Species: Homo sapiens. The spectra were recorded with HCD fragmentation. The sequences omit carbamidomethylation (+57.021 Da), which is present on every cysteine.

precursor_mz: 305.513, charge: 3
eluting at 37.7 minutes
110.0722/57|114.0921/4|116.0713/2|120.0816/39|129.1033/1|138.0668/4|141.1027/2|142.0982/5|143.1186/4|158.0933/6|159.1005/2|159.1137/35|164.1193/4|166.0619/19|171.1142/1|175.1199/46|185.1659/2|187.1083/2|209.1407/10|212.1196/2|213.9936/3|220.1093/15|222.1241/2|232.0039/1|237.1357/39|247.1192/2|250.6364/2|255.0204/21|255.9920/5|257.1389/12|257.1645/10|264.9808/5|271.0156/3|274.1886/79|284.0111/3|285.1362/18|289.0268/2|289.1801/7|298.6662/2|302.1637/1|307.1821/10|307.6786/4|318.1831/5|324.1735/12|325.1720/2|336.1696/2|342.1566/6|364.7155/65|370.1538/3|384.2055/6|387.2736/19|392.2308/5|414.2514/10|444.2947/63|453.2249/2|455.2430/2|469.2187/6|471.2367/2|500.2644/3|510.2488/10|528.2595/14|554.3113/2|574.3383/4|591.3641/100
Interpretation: SVHFGLVR [99%]
Calculated monoisotopic mass: 913.5134 Da; Intensity explained: 80%; Organism: Homo sapiens; Neutral mass: 913.517 Da
Marked peaks: 110.07: imm H | 120.08: imm F | 143.12: int GL-CO | 158.09: y1-NH3+ | 159.11: a2+ | 171.11: int GL | 175.12: y1+ | 187.11: b2+ | 209.14: int VH-CO | 237.14: int VH | 257.14: int HF-CO | 257.16: y2-NH3+ | 274.19: y2+ | 285.14: int HF | 318.18: int FGL | 342.16: int HFG | 364.72: y6++ | 384.21: int VHF | 387.27: y3+ | 414.25: y7++ | 444.29: y4+ | 453.22: b4-H2O+ | 455.24: int HFGL | 471.24: b4+ | 500.26: a5+ | 510.25: b5-H2O+ | 528.26: b5+ | 574.34: y5-NH3+ | 591.36: y5+